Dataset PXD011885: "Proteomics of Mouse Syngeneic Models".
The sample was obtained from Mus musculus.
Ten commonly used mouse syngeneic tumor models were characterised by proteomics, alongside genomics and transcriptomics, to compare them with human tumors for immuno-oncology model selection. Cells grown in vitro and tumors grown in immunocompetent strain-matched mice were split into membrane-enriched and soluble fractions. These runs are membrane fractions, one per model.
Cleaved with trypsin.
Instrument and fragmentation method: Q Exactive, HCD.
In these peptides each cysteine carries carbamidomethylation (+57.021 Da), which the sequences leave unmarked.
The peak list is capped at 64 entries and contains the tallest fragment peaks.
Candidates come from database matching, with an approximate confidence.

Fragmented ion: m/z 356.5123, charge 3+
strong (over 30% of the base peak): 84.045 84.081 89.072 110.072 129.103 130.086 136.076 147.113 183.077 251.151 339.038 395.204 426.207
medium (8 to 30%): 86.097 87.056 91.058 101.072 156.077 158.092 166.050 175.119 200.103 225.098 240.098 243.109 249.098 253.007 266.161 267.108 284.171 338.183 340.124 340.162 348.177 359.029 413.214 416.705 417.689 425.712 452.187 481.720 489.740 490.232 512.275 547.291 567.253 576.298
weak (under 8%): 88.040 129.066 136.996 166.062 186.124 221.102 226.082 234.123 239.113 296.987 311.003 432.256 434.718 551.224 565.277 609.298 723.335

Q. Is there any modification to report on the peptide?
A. No modifications to list.

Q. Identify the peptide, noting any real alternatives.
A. AQQNNVEHK
Match probability: 0.99

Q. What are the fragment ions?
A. 84.05 immonium E-H2O | 84.08 immonium K-NH3 | 87.06 immonium N | 101.07 immonium Q | 110.07 immonium H | 129.10 y1-H2O | 130.09 y1-NH3 | 147.11 y1 | 183.08 b2-NH3 | 200.10 b2 | 266.16 y2-H2O | 284.17 y2 | 395.20 y3-H2O | 413.21 y3 | 425.71 y7-H2O++ | 426.21 y7-NH3++ | 434.72 y7++ | 489.74 y8-H2O++ | 490.23 y8-NH3++ | 609.30 y5-NH3 | 723.34 y6-NH3